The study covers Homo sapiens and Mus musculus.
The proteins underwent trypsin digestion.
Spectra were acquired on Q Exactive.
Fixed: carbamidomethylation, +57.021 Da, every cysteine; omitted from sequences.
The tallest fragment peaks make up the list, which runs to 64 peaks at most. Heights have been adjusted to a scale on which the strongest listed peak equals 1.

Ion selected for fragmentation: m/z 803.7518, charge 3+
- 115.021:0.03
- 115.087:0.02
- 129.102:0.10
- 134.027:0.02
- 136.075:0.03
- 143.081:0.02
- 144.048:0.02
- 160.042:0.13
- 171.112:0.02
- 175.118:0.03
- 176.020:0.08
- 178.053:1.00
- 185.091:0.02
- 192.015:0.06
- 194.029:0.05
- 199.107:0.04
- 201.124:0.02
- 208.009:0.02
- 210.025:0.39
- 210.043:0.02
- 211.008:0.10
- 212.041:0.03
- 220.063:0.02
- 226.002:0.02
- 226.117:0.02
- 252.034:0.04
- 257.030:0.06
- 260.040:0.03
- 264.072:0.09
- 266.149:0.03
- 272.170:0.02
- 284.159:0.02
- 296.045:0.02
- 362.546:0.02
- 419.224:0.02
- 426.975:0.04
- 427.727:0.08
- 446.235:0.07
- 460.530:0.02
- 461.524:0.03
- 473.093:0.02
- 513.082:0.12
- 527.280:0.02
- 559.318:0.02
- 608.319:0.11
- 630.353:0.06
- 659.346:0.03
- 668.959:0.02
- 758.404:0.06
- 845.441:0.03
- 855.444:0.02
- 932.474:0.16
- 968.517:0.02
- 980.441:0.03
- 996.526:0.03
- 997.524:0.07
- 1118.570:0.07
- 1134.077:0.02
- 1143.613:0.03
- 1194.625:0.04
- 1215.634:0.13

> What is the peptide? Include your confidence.
AAPPRPGTFTPTPSVSSQALSSPR
ID confidence: 0.99
Competing matches: none

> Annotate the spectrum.
  175.118 y1
  272.170 y2
  446.235 y4
  559.318 y5
  630.353 y6
  758.404 y7
  845.441 y8
  932.474 y9
  1118.570 y11
  1215.634 y12
  608.319 y12 2+
  1134.077 y22 2+
  143.081 b2
  996.526 b10
  1194.625 b12
  115.087 a2
  266.149 APP internal
  284.159 PSV internal

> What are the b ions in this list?
b2, b10 and b12.

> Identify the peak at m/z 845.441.
Peak at m/z 845.441, assigned y8: the last 8 residues (SQALSSPR), charge 1+.

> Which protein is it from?
Endothelial cell-selective adhesion molecule (Esam, Q925F2, Mus musculus), residues 327 to 350.